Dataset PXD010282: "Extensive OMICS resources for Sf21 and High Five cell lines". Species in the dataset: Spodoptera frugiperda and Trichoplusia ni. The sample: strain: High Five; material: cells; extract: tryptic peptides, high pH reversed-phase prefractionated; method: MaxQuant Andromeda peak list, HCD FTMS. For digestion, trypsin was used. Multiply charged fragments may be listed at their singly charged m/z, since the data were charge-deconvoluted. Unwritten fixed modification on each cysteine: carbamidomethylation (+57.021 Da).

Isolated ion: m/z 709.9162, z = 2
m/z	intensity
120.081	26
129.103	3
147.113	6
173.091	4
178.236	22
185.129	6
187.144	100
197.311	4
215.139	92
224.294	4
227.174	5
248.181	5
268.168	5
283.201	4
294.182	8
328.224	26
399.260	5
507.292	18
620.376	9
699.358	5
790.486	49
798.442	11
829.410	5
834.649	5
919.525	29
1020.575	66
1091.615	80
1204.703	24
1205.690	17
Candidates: {"TLIATEGLLNVFK": "near certain"}
Mass error: -0.2 ppm
Explained intensity: 87%
Bond coverage: 9 of 12
Protein: Uncharacterized protein LOC113506349 (LOC113506349, A0A7E5WXH1)
Protein positions: 133-145
Organism: Trichoplusia ni
Precursor neutral mass: 1417.818 Da
Order taken from the database: T1-L2, G7-L8, N10-V11
Peak assignments:
mz,ion
120.081,Imm-F
129.103,y1-18
147.113,y1
173.091,internal AT
185.129,internal IA
187.144,a2
215.139,b2
227.174,internal LI
294.182,y2
328.224,b3
399.260,b4
507.292,y4
620.376,y5
790.486,y7
919.525,y8
1020.575,y9
1091.615,y10
1204.703,y11